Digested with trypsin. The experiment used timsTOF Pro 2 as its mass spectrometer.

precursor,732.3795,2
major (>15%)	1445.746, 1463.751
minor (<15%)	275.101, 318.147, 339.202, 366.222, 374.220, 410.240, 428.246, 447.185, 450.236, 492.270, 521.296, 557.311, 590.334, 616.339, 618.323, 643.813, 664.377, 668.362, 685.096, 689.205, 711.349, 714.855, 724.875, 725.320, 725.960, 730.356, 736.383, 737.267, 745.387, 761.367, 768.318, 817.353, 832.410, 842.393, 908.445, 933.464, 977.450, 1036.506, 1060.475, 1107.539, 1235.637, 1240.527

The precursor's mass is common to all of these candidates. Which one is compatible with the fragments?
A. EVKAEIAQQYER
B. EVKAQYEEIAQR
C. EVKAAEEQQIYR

B

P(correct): 99%
Peak identities:
mz,ion
339.202,b3-18
374.220,y3
410.240,b4-18
428.246,b4
616.339,y5
618.323,y10^2
745.387,y6
908.445,y7
977.450,b8
1036.506,y8
1107.539,y9
1235.637,y10
1463.751,precursor